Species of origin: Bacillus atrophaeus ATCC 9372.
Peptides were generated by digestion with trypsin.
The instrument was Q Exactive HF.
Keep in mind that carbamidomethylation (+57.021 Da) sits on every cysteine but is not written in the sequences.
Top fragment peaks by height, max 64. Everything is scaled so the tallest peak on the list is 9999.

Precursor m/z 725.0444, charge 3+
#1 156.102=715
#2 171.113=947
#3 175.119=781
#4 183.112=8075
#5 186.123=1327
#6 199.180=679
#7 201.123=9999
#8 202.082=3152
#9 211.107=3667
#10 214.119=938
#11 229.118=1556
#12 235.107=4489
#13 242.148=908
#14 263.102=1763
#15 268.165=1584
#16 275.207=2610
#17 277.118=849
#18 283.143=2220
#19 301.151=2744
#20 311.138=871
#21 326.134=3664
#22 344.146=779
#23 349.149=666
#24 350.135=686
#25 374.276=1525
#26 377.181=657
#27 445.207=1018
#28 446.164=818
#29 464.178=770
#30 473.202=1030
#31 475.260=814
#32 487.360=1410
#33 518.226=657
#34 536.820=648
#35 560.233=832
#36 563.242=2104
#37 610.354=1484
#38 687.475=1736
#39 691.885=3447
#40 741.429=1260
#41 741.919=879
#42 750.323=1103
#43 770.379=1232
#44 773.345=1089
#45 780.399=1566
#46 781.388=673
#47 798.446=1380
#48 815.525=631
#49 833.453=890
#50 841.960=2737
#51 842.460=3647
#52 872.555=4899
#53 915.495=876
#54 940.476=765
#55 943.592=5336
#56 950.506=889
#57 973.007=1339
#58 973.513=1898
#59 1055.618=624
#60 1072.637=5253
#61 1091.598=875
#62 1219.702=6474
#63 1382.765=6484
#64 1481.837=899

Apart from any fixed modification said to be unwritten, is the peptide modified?
No, none to report.

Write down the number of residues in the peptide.
Number of residues: 19.

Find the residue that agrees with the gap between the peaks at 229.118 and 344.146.
The observed gap, 115.028, agrees with the residue mass of aspartate (D), 115.027.

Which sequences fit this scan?
EVDFSNVYFEAGQSLLVKK
Match confidence: firm, 99%

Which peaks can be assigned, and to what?
y2 = 275.207, y3 = 374.276, y4 = 487.360, y6 = 687.475, y7 = 815.525, y8 = 872.555, y9 = 943.592, y10 = 1072.637, y10^2+ = 536.820, y11 = 1219.702, y11^2+ = 610.354, y12 = 1382.765, y12^2+ = 691.885, y13 = 1481.837, y13^2+ = 741.429, y14^2+ = 798.446, y15^2+ = 841.960, y16^2+ = 915.495, y17^2+ = 973.007, b2 = 229.118, b3 = 344.146, y10-NH3 = 1055.618, y15-NH3^2+ = 833.453, b2-H2O = 211.107, b3-H2O = 326.134, b4-H2O = 473.202, b5-H2O = 560.233, b7-H2O = 773.345, a2 = 201.123, internal NV-CO = 186.123, internal SN = 202.082, internal NV = 214.119, internal FS = 235.107, internal DF = 263.102, internal FE = 277.118, internal YF-CO = 283.143, internal SNV = 301.151, internal YF = 311.138, internal FSN = 349.149, internal DFS = 350.135, internal NVY = 377.181, internal DFSN = 464.178, y15^2+ M+1 = 842.460, y17^2+ M+1 = 973.513

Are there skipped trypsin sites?
1, on the C-terminal side of K18.

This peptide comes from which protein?
Glutamine ABC transporter (Glutamine-binding lipoprotein) (BATR1942_11435, A0ABM5LZH1), residues 128 to 146.

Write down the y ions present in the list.
y2, y3, y4, y6, y7, y8, y9, y10, y11, y12, y13, y14, y15, y16 and y17.